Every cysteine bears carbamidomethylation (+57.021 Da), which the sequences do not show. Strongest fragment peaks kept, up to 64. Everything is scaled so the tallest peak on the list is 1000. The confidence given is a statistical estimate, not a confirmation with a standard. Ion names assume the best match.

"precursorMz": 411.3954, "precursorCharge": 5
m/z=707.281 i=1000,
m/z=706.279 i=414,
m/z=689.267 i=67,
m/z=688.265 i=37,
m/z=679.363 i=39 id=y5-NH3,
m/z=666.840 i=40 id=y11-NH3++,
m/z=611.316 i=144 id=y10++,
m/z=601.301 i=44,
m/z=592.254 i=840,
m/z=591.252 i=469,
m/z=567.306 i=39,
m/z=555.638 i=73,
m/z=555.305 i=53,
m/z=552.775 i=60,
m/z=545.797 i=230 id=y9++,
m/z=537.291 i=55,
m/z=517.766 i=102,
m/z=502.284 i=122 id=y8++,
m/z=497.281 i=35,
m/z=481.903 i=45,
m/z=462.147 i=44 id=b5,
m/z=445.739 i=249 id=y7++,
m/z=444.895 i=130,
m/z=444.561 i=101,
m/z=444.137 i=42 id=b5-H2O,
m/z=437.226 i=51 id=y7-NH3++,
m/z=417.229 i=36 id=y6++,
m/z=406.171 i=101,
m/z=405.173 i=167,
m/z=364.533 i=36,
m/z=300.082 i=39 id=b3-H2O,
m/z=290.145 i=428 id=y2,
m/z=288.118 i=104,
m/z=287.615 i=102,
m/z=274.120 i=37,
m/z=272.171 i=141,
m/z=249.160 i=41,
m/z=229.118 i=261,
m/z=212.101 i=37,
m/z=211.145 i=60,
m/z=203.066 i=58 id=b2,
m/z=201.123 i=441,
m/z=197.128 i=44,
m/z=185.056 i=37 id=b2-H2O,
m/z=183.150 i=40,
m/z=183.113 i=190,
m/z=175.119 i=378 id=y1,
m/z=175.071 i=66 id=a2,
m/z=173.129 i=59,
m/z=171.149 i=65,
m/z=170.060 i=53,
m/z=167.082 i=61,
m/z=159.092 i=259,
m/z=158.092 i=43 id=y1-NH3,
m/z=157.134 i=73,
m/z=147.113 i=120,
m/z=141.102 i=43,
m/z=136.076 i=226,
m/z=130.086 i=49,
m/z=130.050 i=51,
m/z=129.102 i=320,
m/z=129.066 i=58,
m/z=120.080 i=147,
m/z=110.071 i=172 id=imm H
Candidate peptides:
#1 DSDSGLEQMSIGHHIRDR (almost certain)
Modified residues: none | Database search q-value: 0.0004 | Residues whose order the peaks leave open: D1-S2, D3-G5, L6-Q8, H13-R16

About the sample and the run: The study's record names Homo sapiens and Mus musculus. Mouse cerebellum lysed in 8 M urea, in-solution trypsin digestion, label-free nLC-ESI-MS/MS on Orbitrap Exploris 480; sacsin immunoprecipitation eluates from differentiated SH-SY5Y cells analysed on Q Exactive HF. Sample details: strain: C57BL/6; material: cerebellum; genotype: wild type; extract: whole tissue lysate (8 M urea); method: Orbitrap Exploris 480. The proteins were cleaved with trypsin. Tandem mass spectra were obtained by HCD.